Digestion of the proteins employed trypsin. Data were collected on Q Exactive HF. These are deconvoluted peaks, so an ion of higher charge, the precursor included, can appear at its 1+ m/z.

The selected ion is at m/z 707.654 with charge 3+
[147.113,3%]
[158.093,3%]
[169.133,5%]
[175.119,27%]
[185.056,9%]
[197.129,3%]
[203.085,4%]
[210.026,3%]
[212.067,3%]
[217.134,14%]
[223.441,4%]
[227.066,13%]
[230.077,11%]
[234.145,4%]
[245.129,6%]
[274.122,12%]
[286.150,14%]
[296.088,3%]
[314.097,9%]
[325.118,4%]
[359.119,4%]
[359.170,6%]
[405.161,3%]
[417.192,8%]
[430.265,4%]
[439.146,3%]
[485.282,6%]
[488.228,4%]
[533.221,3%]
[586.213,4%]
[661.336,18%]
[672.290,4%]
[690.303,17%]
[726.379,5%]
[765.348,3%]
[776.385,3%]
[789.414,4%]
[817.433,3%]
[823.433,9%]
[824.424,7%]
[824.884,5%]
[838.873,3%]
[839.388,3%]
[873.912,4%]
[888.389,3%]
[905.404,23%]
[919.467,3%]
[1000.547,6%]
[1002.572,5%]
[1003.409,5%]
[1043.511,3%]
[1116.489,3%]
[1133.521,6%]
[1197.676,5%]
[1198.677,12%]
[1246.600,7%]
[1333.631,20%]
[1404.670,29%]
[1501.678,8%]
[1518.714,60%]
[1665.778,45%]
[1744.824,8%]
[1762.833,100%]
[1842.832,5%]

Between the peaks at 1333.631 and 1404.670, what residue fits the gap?
The residue matching the gap of 71.039 is alanine (A), residue mass 71.037.

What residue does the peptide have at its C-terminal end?
Arginine, written R.

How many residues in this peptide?
It has 18 residues.

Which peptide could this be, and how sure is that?
- (ac)-SDNPFNASLLDEDSNRER (99%)

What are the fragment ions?
y1	175.12
y5	661.34
y7	905.40
y9	1133.52
y10	1246.60
y11	1333.63
y12	1404.67
y13	1518.71
y14	1665.78
y15	1762.83
b3	359.12
y1-NH3	158.09
y2-H2O	286.15
y8-NH3	1003.41
y9-NH3	1116.49
y13-NH3	1501.68
y14-NH3++	824.88
y15-H2O	1744.82
b2-H2O	227.07
b4-NH3	439.15
b5-NH3	586.21
int. PF-CO	217.13
int. DN	230.08
int. PF	245.13
int. NPF	359.17

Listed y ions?
y1, y5, y7, y9, y10, y11, y12, y13, y14 and y15.

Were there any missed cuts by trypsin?
Missed sites: 1, after R16.

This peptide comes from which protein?
Calcium-transporting ATPase 1 (PMR1, P13586, Saccharomyces cerevisiae), residues 2 to 19.